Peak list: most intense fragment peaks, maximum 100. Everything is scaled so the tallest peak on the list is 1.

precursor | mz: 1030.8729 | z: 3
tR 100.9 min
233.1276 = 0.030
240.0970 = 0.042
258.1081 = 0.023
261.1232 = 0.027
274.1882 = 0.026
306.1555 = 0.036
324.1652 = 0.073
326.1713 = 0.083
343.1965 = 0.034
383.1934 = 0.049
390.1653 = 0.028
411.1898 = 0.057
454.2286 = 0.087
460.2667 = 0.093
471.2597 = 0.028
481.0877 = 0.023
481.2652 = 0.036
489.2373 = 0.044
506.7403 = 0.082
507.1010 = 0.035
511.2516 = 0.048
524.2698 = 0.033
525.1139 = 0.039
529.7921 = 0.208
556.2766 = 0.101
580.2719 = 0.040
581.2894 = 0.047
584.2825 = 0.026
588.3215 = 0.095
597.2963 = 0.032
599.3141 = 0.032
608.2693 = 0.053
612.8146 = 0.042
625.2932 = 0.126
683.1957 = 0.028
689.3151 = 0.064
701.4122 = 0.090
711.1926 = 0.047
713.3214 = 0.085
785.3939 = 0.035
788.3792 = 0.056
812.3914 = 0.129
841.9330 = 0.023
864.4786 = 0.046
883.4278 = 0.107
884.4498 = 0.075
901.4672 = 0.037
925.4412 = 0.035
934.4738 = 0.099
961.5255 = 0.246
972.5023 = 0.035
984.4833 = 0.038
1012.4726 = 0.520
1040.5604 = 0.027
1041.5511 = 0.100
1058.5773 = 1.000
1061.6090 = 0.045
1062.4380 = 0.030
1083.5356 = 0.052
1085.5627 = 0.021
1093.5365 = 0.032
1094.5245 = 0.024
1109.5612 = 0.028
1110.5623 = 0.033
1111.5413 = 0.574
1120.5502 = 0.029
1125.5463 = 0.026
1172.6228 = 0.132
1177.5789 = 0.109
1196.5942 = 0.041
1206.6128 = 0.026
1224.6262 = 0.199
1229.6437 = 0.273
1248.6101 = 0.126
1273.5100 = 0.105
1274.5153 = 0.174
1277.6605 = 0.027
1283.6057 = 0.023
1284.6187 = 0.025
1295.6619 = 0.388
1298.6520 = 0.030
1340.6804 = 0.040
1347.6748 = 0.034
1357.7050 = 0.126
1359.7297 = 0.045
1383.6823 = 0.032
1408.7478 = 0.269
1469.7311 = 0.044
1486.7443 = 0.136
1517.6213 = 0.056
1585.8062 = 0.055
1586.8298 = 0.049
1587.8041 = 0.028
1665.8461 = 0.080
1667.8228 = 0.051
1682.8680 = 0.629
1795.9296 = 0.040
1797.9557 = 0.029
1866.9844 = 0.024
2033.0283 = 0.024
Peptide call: SVHPYEVAEVIALPVEQGNPPYLQWVR [99%]
Modified residues: none; Elemental formula: C144H216N36O40; Monoisotopic mass: 3089.5975 Da; Precursor mass error: -0.2 ppm; Order taken from the database: S1-H3, P4-Y5, V26-R27
Peaks accounted for:
233.13  int(PY-CO)
240.10  int(EQ-H2O)
258.11  int(EQ)
261.12  int(PY)
274.19  y2
306.16  b3-H2O
324.17  b3
326.17  int(PVE)
390.17  int(PYE)
454.23  int(PVEQ)
460.27  y3
471.26  int(PPYL)
481.27  y7++
489.24  int(PYEV)
506.74  b9++
511.25  int(PVEQG)
529.79  y8++
556.28  b10++
584.28  b5
588.32  y4
599.31  int(PPYLQ)
612.81  b11++
625.29  int(PVEQGN)
689.32  int(PYEVAE)
701.41  y5
713.32  b6
785.39  int(PPYLQW)
812.39  b7
841.93  y14++
864.48  y6
883.43  b8
961.53  y7
984.48  a9
1012.47  b9
1041.55  y8-NH3
1058.58  y8
1093.54  b10-H2O
1111.54  b10
1172.62  y9
1206.61  b11-H2O
1224.63  b11
1229.64  y10
1277.66  b12-H2O
1295.66  b12
1340.68  y11-NH3
1357.71  y11
1408.75  b13
1469.73  y12-NH3
1486.74  y12
1585.81  y13
1665.85  y14-NH3
1682.87  y14
1795.93  y15
1866.98  y16
2033.03  b19

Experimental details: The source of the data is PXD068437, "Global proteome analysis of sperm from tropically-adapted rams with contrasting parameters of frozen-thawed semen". The sample was taken from Ovis aries. The digesting enzyme was trypsin. The mass spectrometer was Q Exactive Plus.